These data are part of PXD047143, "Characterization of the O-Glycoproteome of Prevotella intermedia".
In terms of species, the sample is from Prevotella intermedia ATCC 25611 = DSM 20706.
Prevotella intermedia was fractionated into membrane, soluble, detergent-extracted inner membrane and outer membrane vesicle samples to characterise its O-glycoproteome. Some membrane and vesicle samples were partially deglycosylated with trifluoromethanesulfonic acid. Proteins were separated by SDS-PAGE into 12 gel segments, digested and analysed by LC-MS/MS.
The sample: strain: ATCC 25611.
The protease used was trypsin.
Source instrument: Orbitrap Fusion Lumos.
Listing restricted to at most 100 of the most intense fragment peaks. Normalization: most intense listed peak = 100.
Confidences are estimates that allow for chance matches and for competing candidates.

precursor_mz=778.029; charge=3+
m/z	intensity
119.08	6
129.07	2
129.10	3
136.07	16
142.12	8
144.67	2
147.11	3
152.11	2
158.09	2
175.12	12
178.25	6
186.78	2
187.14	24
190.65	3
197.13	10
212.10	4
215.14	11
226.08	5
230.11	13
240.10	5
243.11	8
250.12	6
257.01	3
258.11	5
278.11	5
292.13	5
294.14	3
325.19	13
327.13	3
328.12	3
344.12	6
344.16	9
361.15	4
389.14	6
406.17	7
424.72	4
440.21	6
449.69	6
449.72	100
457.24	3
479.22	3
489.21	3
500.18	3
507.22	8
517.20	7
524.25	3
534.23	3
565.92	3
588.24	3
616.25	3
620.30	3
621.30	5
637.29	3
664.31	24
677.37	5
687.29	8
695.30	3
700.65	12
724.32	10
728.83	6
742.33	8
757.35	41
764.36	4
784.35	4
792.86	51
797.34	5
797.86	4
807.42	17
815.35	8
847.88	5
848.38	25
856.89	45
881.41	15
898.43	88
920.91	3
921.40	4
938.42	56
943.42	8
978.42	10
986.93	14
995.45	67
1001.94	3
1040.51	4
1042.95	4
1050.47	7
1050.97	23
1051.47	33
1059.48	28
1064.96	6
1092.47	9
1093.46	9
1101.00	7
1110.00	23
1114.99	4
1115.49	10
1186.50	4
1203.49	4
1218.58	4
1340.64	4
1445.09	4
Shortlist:
#1 ITQNYQAGESLNDPFC[Carbamidomethyl]YRR | confident, 99%
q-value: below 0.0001
Precursor neutral mass: 2331.065 Da
Order not shown by the fragments: S10-D13, P14-R18
Ion assignments:
129.07: AG internal
136.07: Y immonium
158.09: y(1)-NH3
175.12: y(1)
187.14: a(2)
197.13: b(2)-H2O
212.10: TQ-H2O internal
215.14: b(2)
230.11: TQ internal
240.10: AGE-H2O internal
243.11: QN internal
250.12: NY-CO internal
258.11: AGE internal
278.11: NY internal
292.13: YQ internal
325.19: b(3)-H2O
327.13: NDP internal
344.16: TQN internal
406.17: QNY internal
440.21: b(4)-NH3
449.72: y(6)++
457.24: b(4)
507.22: TQNY internal
534.23: QNYQ internal
620.30: b(5)
637.29: y(4)-NH3
664.31: y(10)++
724.32: PFC[Carbamidomethyl]YR internal
728.83: y(11)++
757.35: y(12)++
784.35: y(5)-NH3
792.86: y(13)++
847.88: y(14)-H2O++
848.38: y(14)-NH3++
856.89: y(14)++
881.41: y(6)-NH3
898.43: y(6)
938.42: y(15)++
986.93: y(16)-NH3++
995.45: y(16)++
1050.47: y(17)-H2O++
1050.97: y(17)-NH3++
1051.47: y(17)-NH3++ isotope
1059.48: y(17)++
1101.00: y(18)-H2O++
1110.00: y(18)++